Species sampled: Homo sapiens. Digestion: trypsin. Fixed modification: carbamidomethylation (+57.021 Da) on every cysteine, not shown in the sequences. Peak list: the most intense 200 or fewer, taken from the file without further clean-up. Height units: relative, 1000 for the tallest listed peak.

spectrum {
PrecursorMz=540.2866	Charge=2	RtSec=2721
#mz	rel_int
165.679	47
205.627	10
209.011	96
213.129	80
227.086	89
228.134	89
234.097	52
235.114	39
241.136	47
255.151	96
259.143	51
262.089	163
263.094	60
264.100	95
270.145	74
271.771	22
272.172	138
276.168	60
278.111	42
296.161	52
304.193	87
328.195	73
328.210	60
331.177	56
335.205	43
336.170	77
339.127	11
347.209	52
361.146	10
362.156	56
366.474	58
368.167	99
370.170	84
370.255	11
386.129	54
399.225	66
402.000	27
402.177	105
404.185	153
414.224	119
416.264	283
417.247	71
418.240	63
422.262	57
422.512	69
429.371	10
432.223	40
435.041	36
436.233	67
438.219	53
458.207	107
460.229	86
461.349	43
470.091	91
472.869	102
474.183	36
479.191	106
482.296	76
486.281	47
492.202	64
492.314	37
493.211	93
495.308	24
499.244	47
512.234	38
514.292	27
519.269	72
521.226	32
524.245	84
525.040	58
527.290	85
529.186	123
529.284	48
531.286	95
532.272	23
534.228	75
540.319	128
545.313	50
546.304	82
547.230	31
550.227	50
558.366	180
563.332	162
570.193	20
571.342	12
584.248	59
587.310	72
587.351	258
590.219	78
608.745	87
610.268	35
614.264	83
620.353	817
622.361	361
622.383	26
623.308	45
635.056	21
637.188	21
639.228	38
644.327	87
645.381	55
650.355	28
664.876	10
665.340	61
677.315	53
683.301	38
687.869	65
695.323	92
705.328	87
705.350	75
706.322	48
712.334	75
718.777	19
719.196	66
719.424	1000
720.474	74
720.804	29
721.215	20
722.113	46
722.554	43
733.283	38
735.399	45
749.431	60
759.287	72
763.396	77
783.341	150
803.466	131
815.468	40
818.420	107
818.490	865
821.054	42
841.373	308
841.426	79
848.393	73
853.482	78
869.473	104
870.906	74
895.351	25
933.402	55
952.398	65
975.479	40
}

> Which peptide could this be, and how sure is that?
* TCVVGFAGLR	99%

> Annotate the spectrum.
[(719.424, "y7"), (818.490, "y8"), (620.353, "y6"), (416.264, "y4"), (262.089, "b2"), (563.332, "y5"), (531.286, "p-H2O++"), (460.229, "b4"), (546.304, "y5-NH3"), (328.195, "y3-NH3"), (263.094, "b2 isotope"), (499.244, "b5-H2O")]

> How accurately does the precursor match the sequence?
Using the theoretical m/z of 540.2870, one obtains an error of -0.7 ppm.